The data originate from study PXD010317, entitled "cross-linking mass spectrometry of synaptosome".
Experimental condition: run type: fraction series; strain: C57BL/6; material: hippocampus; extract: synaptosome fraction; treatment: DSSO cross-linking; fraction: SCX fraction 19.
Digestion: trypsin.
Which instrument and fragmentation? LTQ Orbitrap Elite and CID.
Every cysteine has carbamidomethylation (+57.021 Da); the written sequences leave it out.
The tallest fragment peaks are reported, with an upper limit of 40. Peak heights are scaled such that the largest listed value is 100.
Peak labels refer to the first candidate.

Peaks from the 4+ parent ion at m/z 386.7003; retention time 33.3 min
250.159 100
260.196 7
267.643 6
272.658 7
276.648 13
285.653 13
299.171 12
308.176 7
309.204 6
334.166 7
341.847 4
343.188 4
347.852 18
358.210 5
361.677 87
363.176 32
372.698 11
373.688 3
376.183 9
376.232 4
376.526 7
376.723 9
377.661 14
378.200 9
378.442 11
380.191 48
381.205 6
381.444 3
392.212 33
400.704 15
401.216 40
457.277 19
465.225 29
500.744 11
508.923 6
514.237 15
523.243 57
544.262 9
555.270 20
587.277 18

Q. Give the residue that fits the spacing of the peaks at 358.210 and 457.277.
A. It works out to 99.067, which fits valine (V) (residue mass 99.068).

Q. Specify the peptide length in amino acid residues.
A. 15 residues in total.

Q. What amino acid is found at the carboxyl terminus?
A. Arginine (R)

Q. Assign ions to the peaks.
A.
| m/z | ion |
|---|---|
| 250.16 | y4²⁺ |
| 523.24 | b11²⁺ |
| 363.18 | y10³⁺ |
| 465.23 | y8²⁺ |
| 457.28 | b5 |
| 400.70 | y7²⁺ |
| 514.24 | b11-H2O²⁺ |
| 299.17 | b7-H2O²⁺ |
| 372.70 | b8²⁺ |
| 500.74 | y9²⁺ |
| 544.26 | y10²⁺ |
| 308.18 | b7²⁺ |
| 272.66 | b6²⁺ |
| 334.17 | y9³⁺ |
| 358.21 | b4 |
| 343.19 | y6²⁺ |

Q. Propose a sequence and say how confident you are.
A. KATGVSAEDADPRAR
How sure: high, 99%